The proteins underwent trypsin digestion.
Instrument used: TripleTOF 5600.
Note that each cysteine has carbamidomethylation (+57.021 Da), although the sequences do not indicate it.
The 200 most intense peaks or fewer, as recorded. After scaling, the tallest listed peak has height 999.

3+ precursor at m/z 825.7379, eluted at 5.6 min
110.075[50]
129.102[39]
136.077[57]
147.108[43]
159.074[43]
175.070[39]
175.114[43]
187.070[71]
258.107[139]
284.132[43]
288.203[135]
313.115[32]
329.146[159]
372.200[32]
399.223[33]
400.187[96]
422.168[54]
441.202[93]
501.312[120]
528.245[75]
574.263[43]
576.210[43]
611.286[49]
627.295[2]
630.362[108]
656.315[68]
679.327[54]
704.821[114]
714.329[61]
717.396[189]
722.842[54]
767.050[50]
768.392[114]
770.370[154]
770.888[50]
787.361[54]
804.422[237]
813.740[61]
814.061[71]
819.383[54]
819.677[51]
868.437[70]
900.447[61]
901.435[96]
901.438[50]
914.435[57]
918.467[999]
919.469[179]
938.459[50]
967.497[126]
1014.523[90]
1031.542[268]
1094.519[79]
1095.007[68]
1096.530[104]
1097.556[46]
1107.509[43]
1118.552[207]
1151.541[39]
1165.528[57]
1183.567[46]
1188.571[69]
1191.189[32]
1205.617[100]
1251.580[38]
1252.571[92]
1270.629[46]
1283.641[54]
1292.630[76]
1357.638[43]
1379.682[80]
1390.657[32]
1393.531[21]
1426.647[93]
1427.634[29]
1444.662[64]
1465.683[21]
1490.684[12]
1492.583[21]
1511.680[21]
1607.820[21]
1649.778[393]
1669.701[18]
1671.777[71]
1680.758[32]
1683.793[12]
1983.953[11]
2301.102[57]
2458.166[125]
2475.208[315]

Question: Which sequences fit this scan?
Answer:
1. DAAAAQKPDVESSSSINSSENVLR (secure, 99%)

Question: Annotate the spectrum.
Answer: y2 (288.203); y4 (501.312); y5 (630.362); y6 (717.396); y7 (804.422); y8 (918.467); y9 (1031.542); y11 (1205.617); y12 (1292.630); y13 (1379.682); y15 (1607.820); b2 (187.070); b3 (258.107); b4 (329.146); b5 (400.187); b6 (528.245); b9 (868.437); b10 (967.497); b11 (1096.530); b12 (1183.567); b14 (1357.638); b14^2+ (679.327); b15 (1444.662); b15^2+ (722.842); b17 (1671.777); b22^2+ (1094.519); b23 (2301.102); y8-H2O (900.447); y8-NH3 (901.438); y9-NH3 (1014.523); y11-NH3 (1188.571); y14-H2O (1490.684); y17-H2O^2+ (901.435); b12-H2O (1165.528); b13-H2O (1252.571); b13-NH3^2+ (627.295); b15-H2O (1426.647); b15-NH3 (1427.634); b15-NH3^2+ (714.329); b16-H2O^2+ (770.370); b19-H2O^2+ (914.435); a2 (159.074); p (2475.208); internal PDVE (441.202); y8 isotope (919.469)

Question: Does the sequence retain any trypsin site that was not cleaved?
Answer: No missed cleavages.

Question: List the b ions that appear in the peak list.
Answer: b2, b3, b4, b5, b6, b9, b10, b11, b12, b14, b15, b17, b22 and b23.

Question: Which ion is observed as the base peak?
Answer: That's y8 at m/z 918.467, in other words the last 8 residues (NSSENVLR), charge 1+.